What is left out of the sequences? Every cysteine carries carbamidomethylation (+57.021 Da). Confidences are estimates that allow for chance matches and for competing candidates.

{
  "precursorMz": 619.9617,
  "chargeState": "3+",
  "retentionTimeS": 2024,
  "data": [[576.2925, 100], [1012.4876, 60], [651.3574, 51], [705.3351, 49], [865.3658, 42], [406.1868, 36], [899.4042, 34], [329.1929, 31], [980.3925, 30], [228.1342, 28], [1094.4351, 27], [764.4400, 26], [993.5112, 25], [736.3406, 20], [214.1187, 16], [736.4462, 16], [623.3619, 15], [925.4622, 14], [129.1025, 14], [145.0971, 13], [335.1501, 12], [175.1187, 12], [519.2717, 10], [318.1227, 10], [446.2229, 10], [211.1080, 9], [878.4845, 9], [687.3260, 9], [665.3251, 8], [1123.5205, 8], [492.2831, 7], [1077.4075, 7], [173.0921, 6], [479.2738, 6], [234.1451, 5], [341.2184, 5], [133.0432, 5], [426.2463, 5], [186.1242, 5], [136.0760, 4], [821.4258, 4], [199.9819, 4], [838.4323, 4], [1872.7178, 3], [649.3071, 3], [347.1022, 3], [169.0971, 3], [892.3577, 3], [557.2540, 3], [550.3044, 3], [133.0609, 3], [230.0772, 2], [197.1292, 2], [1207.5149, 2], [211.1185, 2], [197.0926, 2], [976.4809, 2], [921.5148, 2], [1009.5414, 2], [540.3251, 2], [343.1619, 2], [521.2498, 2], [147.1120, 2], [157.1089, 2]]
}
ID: TARPPQLNDCEGLACR (high, 99%)
PTMs: only the fixed ones | Calculated monoisotopic mass: 1856.8622 Da | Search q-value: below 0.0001 | Observed mass: 1856.863 Da | Residues whose order the peaks leave open: T1-A2, P5-Q6
What each peak is: {"C(cam) immonium": 133.0432, "a2": 145.0971, "y1-H2O": 157.1089, "b2": 173.0921, "y1": 175.1187, "ND internal": 230.0772, "y2-NH3": 318.1227, "b3": 329.1929, "y2": 335.1501, "LND internal": 343.1619, "CEG internal": 347.1022, "y3": 406.1868, "b4": 426.2463, "RPPQ internal": 479.2738, "y4": 519.2717, "y5": 576.2925, "a6": 623.3619, "b6": 651.3574, "PPQLND internal": 665.3251, "y6-H2O": 687.3260, "y6": 705.3351, "a7": 736.4462, "b7": 764.4400, "y7": 865.3658, "b8": 878.4845, "b9-NH3": 976.4809, "y8": 980.3925, "b9": 993.5112, "y9-NH3": 1077.4075, "y9": 1094.4351, "y10": 1207.5149}
Likely co-fragmented peptide: VQLYSQSVCR, charge 2, m/z 620.31; its peaks: b2 228.1342, b3 341.2184, y4 521.2498, y5 649.3071, y6 736.3406, y7 899.4042, y8 1012.4876

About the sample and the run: Sample organism: Schistosoma mansoni. Conditions of this sample: material: esophageal fragment; time: adult, 45 days after mouse infection. Enzyme: trypsin.